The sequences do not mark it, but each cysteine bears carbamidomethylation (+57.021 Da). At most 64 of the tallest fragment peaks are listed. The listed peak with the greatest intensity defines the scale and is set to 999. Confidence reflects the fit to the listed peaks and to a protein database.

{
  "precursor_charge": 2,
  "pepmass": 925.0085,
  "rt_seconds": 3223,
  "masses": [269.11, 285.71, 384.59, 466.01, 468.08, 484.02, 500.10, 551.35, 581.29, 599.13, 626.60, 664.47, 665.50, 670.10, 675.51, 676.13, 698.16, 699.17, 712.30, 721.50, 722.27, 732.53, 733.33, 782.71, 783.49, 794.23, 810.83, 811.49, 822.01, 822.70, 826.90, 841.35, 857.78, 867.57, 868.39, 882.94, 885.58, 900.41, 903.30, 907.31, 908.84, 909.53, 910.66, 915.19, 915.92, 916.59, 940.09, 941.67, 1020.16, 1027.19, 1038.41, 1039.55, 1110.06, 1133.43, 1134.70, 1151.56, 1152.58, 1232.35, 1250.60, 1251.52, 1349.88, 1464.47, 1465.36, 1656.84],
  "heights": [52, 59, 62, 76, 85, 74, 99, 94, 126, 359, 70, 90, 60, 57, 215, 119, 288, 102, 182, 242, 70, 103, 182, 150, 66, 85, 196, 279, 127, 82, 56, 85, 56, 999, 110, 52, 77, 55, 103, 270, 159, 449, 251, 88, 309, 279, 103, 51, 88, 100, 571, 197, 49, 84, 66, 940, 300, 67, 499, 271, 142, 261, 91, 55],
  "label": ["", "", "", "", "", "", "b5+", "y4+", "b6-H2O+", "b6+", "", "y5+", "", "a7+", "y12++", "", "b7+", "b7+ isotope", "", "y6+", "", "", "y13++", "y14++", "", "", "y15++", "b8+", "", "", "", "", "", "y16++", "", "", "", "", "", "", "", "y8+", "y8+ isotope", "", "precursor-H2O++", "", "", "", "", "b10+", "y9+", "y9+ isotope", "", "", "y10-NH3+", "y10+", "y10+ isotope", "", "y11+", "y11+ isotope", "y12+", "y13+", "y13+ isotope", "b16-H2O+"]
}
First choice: DLGVDVVLESTGLFTKR (99%)
Mods: none | Monoisotopic mass: 1847.9993 Da | Cleavages seen: 13 of 16 | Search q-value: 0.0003 | Observed mass: 1848.002 Da | Order not shown by the fragments: F14-R17

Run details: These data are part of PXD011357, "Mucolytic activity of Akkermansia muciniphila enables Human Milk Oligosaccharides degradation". Source species: Akkermansia muciniphila ATCC BAA-835. The study asks whether Akkermansia muciniphila can grow on human milk and degrade human milk oligosaccharides using its mucin-degrading enzymes. Label-free proteomics compared cells grown in basal medium with purified mucin (15 h) against cells grown with 10% human milk (48 h), with 4 biological replicates each and each gel lane cut into three slices. Conditions of this sample: strain: Muc T (ATCC BAA-835); material: cells; genotype: wild type; medium: basal medium with 0.5% purified mucin; time: 15 h. Protease: trypsin. Instrument: LTQ Orbitrap, CID. Fragment m/z values are accurate only to about 0.5.